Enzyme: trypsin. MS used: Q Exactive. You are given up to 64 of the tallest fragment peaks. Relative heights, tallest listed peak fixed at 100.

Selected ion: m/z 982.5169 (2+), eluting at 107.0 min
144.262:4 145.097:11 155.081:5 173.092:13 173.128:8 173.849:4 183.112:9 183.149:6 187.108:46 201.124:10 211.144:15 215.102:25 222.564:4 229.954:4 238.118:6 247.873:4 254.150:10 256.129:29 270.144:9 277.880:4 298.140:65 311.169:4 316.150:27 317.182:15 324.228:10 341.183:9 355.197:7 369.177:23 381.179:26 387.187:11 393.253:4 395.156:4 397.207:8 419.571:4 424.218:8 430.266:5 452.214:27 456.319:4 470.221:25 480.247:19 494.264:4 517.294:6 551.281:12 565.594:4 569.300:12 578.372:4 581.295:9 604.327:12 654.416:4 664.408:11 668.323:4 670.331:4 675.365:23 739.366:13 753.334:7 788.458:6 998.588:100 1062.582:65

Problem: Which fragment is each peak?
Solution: 381.179: y3; 494.264: y4; 581.295: y5; 668.323: y6; 739.366: y7; 1062.582: y10; 215.102: b2; 316.150: b3; 387.187: b4; 317.182: y3-CH4SO; 430.266: y4-CH4SO; 517.294: y5-CH4SO; 604.327: y6-CH4SO; 675.365: y7-CH4SO; 998.588: y10-CH4SO; 298.140: b3-H2O; 369.177: b4-H2O; 470.221: b5-H2O; 187.108: a2; 145.097: internal-TA-CO; 155.081: internal-TA-H2O; 173.092: internal-TA; 173.128: internal-VT-CO; 183.112: internal-VT-H2O; 183.149: internal-IP-CO; 201.124: internal-VT; 211.144: internal-IP; 324.228: internal-IPL

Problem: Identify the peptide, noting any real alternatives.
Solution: DVTATVDSIPLIASSIM(ox)SK (almost certain)

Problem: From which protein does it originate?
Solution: Pyrimidine-nucleoside phosphorylase (pdp, A0A0B6ADV4), residues 169 to 187.

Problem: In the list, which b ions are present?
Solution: b2, b3 and b4.

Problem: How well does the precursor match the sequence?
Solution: That is an error of +0.5 ppm, since the calculated m/z is 982.5165.